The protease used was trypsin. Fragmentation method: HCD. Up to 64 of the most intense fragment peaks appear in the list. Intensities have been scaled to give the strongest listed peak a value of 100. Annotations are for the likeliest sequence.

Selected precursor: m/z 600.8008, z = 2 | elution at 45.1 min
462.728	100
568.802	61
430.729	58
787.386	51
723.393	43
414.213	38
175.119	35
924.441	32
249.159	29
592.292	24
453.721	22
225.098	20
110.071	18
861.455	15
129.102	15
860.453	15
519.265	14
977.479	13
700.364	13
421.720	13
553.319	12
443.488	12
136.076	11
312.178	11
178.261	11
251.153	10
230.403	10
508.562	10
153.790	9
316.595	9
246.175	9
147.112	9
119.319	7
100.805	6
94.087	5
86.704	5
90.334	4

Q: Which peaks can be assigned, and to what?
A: 110.071 (Imm-H) | 136.076 (Imm-Y) | 175.119 (y1) | 225.098 (int HS) | 249.159 (a2) | 312.178 (y2) | 414.213 (b3) | 430.729 (y8-CH4SO²⁺) | 453.721 (y8-H2O²⁺) | 462.728 (y8²⁺) | 519.265 (y9²⁺) | 553.319 (y5) | 568.802 (precursor-CH4SO²⁺) | 592.292 (precursor-NH3²⁺) | 723.393 (y7-CH4SO) | 787.386 (y7) | 860.453 (y8-CH4SO) | 861.455 (y8-CH4SO 13C) | 924.441 (y8)

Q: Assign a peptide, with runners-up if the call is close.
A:
- YLHSM(+15.99)GLAHR 99%

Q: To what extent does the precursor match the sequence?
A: m/z (calc) = 600.8008; error = +0.1 ppm.

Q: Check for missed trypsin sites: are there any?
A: None present.

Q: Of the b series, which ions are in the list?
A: b3.

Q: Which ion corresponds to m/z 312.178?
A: Peak at m/z 312.178, assigned y2: the last 2 residues (HR), charge 1+.